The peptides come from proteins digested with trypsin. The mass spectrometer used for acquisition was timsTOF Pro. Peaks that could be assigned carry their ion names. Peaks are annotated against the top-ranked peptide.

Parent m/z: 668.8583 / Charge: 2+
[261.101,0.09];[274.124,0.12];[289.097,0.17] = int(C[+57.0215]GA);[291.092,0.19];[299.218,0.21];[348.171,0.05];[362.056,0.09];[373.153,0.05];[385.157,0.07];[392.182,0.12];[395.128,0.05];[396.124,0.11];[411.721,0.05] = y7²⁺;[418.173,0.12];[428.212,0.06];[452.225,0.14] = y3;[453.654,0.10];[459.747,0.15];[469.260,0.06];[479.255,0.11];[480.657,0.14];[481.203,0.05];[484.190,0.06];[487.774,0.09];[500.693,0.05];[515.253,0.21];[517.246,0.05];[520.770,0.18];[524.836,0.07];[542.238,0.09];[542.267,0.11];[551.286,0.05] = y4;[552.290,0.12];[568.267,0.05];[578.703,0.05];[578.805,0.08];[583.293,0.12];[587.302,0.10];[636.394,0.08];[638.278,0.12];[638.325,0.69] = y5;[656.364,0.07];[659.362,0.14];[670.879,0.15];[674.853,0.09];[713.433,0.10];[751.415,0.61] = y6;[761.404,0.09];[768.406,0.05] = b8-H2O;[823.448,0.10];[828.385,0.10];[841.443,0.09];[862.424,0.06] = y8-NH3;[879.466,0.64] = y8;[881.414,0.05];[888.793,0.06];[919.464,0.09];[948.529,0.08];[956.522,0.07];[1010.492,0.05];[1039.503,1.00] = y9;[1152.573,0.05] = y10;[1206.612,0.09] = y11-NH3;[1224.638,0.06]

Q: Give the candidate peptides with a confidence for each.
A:
* IAIC[+57.0215]GAISVYNR (near certain)

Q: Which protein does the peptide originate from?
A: Prostaglandin reductase 1 (JEQ12_008736, A0A836AC80), residues 267 to 278 (not unique: other genes encoding it, 1).

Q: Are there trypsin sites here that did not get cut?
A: No missed sites.

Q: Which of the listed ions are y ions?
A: y3, y4, y5, y6, y7, y8, y9 and y10.

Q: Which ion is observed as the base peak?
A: The identity of the m/z 1039.503 peak is y9: the last 9 residues (CGAISVYNR), charge 1+.